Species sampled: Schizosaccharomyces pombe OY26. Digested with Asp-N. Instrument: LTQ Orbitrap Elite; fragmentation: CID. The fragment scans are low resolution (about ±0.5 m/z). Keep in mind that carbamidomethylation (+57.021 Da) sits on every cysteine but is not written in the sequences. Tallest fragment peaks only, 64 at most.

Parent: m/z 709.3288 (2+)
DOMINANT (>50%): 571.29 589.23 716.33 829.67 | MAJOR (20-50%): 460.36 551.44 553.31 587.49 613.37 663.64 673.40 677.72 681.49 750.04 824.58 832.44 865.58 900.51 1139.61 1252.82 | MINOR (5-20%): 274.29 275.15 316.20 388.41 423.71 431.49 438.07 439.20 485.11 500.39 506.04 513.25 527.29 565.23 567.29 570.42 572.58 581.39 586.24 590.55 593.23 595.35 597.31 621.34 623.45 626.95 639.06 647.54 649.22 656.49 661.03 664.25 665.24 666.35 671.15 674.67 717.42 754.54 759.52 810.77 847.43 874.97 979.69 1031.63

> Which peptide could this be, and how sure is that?
DALSMAIYNCLF, probability 99%

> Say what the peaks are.
b5-18 (500.39), y4 (553.31), b6-18 (571.29), b6 (589.23), y5 (716.33), y5 M+1 (717.42), y6 (829.67), b8-18 (847.43), b8 (865.58), y7 (900.51), b9 (979.69), y8 (1031.63), b10 (1139.61), b11 (1252.82)

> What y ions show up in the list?
y4, y5, y6, y7 and y8.

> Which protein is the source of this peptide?
Myosin-1 (myo1, Q9Y7Z8), residues 377 to 388.